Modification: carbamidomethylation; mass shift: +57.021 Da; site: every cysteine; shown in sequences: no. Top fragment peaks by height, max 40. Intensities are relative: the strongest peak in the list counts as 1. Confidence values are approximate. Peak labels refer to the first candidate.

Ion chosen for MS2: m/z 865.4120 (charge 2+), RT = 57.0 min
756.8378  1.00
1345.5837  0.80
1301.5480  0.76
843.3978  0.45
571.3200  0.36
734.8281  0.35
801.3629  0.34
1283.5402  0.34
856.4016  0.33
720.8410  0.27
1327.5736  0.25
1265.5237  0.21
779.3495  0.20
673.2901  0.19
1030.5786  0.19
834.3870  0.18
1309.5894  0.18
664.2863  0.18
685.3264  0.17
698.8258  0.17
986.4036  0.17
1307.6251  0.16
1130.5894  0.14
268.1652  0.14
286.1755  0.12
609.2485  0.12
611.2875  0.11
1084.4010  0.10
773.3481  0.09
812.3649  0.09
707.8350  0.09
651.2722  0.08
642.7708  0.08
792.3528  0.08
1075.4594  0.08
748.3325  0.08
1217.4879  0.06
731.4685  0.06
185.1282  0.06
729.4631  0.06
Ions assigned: y5 = 611.2875, y11 = 1345.5837, y11^2 = 673.2901, y13^2 = 773.3481, b2 = 185.1282, b3 = 286.1755, y11-18 = 1327.5736, y11-18^2 = 664.2863, b3-18 = 268.1652, precursor-18^2 = 856.4016
Assignment: ALTVPELTQQMFDAK and a calcium ion in place of two protons (+37.947 Da), position not fixed by the fragments
Probability: 0.40
Observed mass: 1728.809 Da

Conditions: The sample derives from Bos taurus. Sample details: material: purified brain tubulin; treatment: none (purified tubulin). Protease used: trypsin. Spectra were acquired on Q Exactive HF.